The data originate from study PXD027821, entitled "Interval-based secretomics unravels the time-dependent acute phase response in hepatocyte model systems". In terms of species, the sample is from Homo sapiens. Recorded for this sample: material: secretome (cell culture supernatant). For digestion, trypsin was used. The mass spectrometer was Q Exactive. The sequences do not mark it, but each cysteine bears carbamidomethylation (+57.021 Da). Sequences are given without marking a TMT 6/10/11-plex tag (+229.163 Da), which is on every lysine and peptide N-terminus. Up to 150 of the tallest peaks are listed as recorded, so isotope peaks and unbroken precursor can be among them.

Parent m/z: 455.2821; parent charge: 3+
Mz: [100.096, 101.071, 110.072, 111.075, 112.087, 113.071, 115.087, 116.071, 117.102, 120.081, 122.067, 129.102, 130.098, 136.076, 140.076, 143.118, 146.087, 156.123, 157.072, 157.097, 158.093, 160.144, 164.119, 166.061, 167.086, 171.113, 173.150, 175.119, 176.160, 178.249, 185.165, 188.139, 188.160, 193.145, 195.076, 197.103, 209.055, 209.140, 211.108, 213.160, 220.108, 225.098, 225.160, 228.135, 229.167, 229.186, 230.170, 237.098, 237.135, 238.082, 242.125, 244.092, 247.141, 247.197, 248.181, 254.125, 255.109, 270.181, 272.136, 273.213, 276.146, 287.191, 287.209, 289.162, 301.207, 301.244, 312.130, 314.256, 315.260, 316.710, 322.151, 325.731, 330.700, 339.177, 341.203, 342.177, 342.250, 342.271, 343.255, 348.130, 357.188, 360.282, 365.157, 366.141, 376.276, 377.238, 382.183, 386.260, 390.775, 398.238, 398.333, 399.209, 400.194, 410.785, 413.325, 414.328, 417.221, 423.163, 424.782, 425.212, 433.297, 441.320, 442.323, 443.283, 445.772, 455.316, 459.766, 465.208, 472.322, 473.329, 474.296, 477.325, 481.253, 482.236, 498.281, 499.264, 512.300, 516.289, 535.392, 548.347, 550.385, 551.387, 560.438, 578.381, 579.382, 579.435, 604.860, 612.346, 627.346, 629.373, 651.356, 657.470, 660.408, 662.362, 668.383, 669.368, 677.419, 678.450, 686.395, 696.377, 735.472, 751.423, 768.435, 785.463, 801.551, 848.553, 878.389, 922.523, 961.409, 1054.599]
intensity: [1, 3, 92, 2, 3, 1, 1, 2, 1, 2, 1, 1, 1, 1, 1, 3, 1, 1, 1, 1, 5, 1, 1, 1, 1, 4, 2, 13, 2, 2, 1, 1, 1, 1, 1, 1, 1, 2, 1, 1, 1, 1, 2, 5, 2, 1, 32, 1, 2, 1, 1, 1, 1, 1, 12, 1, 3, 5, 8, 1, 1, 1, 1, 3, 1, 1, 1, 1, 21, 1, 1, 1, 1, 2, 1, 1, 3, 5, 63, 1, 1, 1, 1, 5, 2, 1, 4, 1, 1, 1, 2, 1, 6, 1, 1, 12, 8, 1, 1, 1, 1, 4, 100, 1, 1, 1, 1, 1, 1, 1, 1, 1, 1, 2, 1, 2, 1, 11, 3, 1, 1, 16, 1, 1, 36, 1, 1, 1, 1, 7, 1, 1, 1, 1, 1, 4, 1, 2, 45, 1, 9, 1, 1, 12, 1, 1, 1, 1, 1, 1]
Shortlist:
* IVHVGLVQNR	near certain, 99%
Mods: only the fixed ones
Calculated mass: 1362.8299 Da
Precursor error: -3.9 ppm
Taxon: Homo sapiens
Residues whose order the peaks leave open: none
Fragment assignments: 101.07 -> Imm-Q, 110.07 -> Imm-H, 111.08 -> Imm-H 13C, 112.09 -> Imm-R-NH3, 129.10 -> int VG-CO, 143.12 -> int GL-CO, 157.10 -> int VG, 158.09 -> y1-NH3, 171.11 -> int GL, 175.12 -> y1, 185.17 -> int LV-CO, 209.14 -> int VH-CO, 213.16 -> int LV, 228.14 -> int VQ, 230.17 -> cleaved tag, 237.14 -> int VH, 270.18 -> int VGL, 272.14 -> y2-NH3, 289.16 -> y2, 315.26 -> a1, 341.20 -> y9+++, 342.18 -> int VQN, 343.26 -> b1, 398.24 -> int GLVQ, 399.21 -> y3-H2O, 400.19 -> y3-NH3, 414.33 -> a2, 417.22 -> y3, 424.78 -> b6++, 442.32 -> b2, 498.28 -> y4-H2O, 499.26 -> y4-NH3, 516.29 -> y4, 551.39 -> a3, 579.38 -> b3, 612.35 -> y5-NH3, 629.37 -> y5, 669.37 -> y6-NH3, 678.45 -> b4, 686.40 -> y6, 735.47 -> b5, 768.44 -> y7-NH3, 785.46 -> y7, 848.55 -> b6, 922.52 -> y8